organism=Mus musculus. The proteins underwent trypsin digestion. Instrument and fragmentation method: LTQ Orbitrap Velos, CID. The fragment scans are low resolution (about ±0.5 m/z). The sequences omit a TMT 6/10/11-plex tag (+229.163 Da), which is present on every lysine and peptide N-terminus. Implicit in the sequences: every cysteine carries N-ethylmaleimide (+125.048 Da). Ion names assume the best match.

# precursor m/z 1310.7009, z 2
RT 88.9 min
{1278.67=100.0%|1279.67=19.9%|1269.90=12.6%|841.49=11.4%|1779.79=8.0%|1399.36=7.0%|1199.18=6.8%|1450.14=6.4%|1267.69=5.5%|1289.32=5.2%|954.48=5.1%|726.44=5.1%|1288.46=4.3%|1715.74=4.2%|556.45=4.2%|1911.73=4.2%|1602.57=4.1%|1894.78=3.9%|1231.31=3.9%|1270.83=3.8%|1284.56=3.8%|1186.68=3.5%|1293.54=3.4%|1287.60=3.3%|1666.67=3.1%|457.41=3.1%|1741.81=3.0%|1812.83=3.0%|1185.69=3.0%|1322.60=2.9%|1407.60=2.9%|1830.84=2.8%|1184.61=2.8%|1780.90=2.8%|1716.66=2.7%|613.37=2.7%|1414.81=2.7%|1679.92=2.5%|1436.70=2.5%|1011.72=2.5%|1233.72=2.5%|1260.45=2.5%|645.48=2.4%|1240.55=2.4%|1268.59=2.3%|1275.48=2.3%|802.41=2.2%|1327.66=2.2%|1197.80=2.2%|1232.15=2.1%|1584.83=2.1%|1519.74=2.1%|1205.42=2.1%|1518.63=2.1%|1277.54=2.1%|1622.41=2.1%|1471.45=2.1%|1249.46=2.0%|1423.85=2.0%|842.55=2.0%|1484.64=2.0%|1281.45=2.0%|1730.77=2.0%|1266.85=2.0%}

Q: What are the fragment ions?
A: {"1293.54": "y9", "1407.60": "y10 +N", "1666.67": "y13 +GTT", "1779.79": "y14 +L", "1894.78": "y15 +D", "613.37": "b5", "726.44": "b6 +I", "841.49": "b7 +D", "954.48": "b8 +L", "1327.66": "b12", "1414.81": "b13 +S", "1741.81": "b15 +CV", "1812.83": "b16 +A", "1275.48": "y9-H2O", "1185.69": "a11", "842.55": "b7 isotope", "1780.90": "y14 isotope"}

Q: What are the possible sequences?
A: GAVVGIDLGTTNSCVAVM(ox)EGK
Chance of being right: 99%

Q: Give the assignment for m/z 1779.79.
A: The peak at m/z 1779.79 is the ion y14, which here means the last 14 residues (LGTTNSCVAVMEGK), charge 1+.

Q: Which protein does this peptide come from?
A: Stress-70 protein, mitochondrial (Hspa9, P38647), residues 53 to 73.

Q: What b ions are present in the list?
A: b5, b6, b7, b8, b12, b13, b15 and b16.

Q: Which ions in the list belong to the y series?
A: y9, y10, y13, y14 and y15.